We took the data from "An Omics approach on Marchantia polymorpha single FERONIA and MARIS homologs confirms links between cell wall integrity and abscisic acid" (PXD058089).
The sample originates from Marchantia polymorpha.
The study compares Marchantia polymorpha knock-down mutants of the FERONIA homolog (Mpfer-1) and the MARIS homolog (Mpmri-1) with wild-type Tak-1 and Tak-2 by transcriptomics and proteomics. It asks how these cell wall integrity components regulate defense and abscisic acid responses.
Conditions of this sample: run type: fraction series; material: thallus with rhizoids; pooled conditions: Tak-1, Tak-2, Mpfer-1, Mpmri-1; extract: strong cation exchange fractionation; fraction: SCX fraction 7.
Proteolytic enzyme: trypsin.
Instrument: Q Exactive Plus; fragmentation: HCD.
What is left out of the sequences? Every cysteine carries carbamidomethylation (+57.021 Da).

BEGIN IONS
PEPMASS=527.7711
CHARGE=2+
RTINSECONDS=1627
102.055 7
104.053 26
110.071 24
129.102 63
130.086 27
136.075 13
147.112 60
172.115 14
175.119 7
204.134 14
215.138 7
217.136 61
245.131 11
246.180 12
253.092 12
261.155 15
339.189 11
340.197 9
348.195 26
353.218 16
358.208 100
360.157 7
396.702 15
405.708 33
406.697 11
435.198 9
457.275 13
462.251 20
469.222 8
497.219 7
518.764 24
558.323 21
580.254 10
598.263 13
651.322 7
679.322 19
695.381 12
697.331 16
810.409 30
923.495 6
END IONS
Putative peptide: MLDHTVPGGK, probability 99%
Mods: none
Precursor error: -0.1 ppm
Matched intensity: 87%
Bond coverage: 9 of 9
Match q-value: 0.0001
Residues the ladder does not order: none
Annotation: Imm-M (104.053); Imm-H (110.071); y1-H2O+ (129.102); y1-NH3+ (130.086); y1+ (147.112); y2+ (204.134); a2+ (217.136); b2+ (245.131); int(DH) (253.092); y3+ (261.155); y7-H2O++ (339.189); y4-H2O+ (340.197); y7++ (348.195); y4+ (358.208); b3+ (360.157); y8-H2O++ (396.702); y8++ (405.708); y5+ (457.275); y9++ (462.251); a4+ (469.222); b4+ (497.219); p-H2O++ (518.764); y6+ (558.323); b5-H2O+ (580.254); b5+ (598.263); b6-H2O+ (679.322); y7+ (695.381); b6+ (697.331); y8+ (810.409); y9+ (923.495)